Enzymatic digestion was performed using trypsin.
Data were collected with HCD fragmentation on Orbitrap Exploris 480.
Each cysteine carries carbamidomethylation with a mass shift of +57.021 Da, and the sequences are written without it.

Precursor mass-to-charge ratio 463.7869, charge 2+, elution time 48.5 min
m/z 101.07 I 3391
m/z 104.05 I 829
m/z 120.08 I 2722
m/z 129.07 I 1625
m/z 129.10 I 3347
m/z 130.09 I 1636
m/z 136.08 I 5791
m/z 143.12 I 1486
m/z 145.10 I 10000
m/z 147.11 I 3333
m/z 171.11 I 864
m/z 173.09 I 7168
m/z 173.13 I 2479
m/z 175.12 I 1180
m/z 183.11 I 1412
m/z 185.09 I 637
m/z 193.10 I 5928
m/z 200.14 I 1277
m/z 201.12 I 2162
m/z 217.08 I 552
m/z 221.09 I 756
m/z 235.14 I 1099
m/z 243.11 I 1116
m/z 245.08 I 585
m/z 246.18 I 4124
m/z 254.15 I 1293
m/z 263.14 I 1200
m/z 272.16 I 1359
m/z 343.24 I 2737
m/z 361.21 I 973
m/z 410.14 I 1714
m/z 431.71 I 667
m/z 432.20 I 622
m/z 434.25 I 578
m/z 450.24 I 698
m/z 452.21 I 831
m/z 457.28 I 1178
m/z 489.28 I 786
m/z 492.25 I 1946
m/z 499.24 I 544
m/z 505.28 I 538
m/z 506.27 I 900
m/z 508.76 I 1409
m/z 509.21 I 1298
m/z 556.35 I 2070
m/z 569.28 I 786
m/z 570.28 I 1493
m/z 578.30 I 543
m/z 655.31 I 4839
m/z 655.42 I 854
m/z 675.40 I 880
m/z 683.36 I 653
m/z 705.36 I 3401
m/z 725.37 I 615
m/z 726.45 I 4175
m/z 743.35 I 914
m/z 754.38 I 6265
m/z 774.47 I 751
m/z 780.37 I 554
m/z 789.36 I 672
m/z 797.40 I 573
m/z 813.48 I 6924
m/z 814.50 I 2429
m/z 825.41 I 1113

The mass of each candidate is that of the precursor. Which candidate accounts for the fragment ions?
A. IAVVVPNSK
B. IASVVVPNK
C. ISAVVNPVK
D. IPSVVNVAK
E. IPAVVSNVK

The answer is C. The b and y ion matches total 2 for A, 6 for B, 10 for C, 2 for D and 3 for E.

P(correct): 0.99
Peak identities: y1-18 (129.10), y1-17 (130.09), y1 (147.11), a2 (173.13), b2-18 (183.11), b2 (201.12), y2 (246.18), b3-18 (254.15), b3 (272.16), y3 (343.24), y4 (457.28), y5 (556.35), y6 (655.42), y7 (726.45), y8 (813.48)
Likely co-fragmented peptide: TAVYMDVK/2 at m/z 463.74, with b2 (173.09), y3 (361.21), y4 (492.25), y6 (754.38), y7 (825.41)